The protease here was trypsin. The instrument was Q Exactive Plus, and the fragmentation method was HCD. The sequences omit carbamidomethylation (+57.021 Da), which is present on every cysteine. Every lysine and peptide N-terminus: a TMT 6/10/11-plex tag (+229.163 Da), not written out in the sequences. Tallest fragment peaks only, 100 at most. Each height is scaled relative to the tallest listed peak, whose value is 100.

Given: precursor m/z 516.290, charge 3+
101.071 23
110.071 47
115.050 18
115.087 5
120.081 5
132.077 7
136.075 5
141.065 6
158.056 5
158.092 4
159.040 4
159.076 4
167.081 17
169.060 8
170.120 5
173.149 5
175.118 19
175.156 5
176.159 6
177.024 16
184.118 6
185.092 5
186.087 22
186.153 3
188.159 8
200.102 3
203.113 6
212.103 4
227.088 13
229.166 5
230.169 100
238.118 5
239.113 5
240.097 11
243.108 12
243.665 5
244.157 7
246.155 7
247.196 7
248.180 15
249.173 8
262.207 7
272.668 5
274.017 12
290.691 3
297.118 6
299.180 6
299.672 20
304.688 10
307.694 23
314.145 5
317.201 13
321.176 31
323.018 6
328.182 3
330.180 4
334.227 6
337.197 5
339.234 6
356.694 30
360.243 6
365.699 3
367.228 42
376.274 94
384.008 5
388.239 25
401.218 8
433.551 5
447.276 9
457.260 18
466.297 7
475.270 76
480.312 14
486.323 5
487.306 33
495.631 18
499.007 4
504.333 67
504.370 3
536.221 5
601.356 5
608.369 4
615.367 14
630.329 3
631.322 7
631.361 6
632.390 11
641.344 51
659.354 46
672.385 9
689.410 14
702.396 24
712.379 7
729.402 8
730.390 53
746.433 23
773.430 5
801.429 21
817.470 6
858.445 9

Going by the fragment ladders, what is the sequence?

A neutral mass of 1545.848 Da follows from the precursor at m/z 516.290 with charge 3+.

For the y series, read from the C-terminus and start from water plus a proton (19.018):
y1 376.274: +357.256 = K(+229.16)
y2 504.333: +128.059 = Q
y3 632.390: +128.057 = Q
y4 689.410: +57.020 = G
y5 746.433: +57.023 = G
y6 817.470: +71.037 = A
From: last y ion; to: whole peptide (MH+); difference: 729.39 = a stretch of undetermined residues

b ions, from the N-terminus, starting at a proton (1.007):
b1 317.201: +316.194 = S with the terminal +229.16
b2 388.239: +71.038 = A
b3 475.270: +87.031 = S
b5 659.354: +184.084 = a gap (could be P + S, in either order)
b6 730.390: +71.036 = A
b7 801.429: +71.039 = A
b8 858.445: +57.016 = G

That gives SAS{184.084}AAGGQQK; these steps do not settle the rest.

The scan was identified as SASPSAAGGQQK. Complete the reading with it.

184.084 = PS (calculated 184.085)
Peptide mass: 1545.852 Da (calculated).

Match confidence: near certain
Matched peaks:
101.071  imm Q
115.050  int GG
141.065  int AS-H2O
158.092  int GQ-CO
159.076  int AS
167.081  int SP-H2O
185.092  int SP
186.087  int GQ
200.102  int AAG
230.169  tag ion
243.108  int GGQ
244.157  y2-NH3 2+
314.145  int GQQ
317.201  b1
360.243  a2
376.274  y1
388.239  b2
447.276  a3
457.260  b3-H2O
475.270  b3
486.323  y2-H2O
487.306  y2-NH3
504.333  y2
615.367  y3-NH3
631.361  a5
632.390  y3
641.344  b5-H2O
659.354  b5
672.385  y4-NH3
689.410  y4
702.396  a6
712.379  b6-H2O
729.402  y5-NH3
730.390  b6
746.433  y5
773.430  a7
801.429  b7
817.470  y6
858.445  b8